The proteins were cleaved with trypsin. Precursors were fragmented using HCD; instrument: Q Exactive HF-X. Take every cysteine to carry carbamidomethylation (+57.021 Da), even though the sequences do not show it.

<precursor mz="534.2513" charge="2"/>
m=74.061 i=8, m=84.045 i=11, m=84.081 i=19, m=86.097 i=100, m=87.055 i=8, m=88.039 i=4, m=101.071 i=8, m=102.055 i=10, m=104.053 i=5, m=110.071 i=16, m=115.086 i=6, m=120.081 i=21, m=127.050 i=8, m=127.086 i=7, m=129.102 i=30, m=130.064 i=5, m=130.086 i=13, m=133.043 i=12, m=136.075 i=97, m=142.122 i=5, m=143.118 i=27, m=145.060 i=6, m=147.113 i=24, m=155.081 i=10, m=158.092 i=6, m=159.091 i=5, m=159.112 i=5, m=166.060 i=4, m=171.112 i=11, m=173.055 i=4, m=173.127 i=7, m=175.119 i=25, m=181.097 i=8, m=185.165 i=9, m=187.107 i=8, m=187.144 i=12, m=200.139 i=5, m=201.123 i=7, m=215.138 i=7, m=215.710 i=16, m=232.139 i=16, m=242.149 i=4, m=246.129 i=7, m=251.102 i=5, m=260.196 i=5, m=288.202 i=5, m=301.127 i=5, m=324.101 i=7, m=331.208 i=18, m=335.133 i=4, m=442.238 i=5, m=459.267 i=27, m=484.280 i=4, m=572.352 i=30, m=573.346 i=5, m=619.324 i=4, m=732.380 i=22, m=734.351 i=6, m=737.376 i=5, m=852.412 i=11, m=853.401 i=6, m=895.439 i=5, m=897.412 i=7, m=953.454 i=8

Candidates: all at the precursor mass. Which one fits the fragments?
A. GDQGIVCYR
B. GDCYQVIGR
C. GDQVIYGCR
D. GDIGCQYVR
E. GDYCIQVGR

GDYCIQVGR, listed as E. A count of matched b and y ions gives 3 for A, 5 for B, 3 for C, 3 for D and 8 for E.

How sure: secure
Annotation:
- imm. Q-NH3, 84.045
- imm. L/I, 86.097
- imm. D, 88.039
- imm. Q, 101.071
- imm. C(cam), 133.043
- imm. Y, 136.075
- a2, 145.060
- y1-NH3, 158.092
- b2, 173.055
- y1, 175.119
- y2, 232.139
- IQ internal, 242.149
- YC internal, 324.101
- y3, 331.208
- y4-NH3, 442.238
- y4, 459.267
- y5, 572.352
- y6, 732.380
- y7, 895.439